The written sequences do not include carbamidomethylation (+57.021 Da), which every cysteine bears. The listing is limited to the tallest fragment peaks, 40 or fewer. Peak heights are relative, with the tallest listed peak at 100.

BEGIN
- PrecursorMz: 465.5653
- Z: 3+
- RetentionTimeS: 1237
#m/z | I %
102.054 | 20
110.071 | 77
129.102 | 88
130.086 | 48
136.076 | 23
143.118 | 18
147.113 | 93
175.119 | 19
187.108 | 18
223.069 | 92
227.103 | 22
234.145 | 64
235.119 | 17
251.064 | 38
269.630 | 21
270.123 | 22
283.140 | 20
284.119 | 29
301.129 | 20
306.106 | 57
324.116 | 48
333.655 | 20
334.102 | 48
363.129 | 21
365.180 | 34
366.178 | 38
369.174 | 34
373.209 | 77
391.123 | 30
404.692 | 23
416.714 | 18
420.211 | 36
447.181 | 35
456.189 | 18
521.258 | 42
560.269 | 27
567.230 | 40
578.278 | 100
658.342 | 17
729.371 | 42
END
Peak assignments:
y1: 147.113
y3: 373.209
y3 2+: 187.108
y6: 658.342
y7: 729.371
b2: 301.129
b4: 567.230
b4 2+: 284.119
b5 2+: 333.655
b6 2+: 369.174
b7 2+: 404.692
b10 2+: 560.269
y1-H2O: 129.102
y1-NH3: 130.086
internal Q[Deamidated]HV: 366.178
Imm-E: 102.054
Imm-H: 110.071
Imm-Y: 136.076
Potential peptides:
  HYQ[Deamidated]HVAAVDPEK (85%)
  other (15%)
Modifications: deamidation on Q3
Chemical formula: C62H91N17O20
Calculated mass: 1393.6626 Da
Intensity explained: 47%
Backbone bonds with an ion: 8 of 11
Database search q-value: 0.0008
Taxon: Homo sapiens
Measured neutral mass: 1393.674 Da
Order not shown by the fragments: H1-Y2, Q3-H4, V8-D9

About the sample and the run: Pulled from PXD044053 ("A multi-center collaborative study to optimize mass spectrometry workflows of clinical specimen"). This sample is of Homo sapiens origin. Protease for the digest: trypsin. Fragmented using HCD.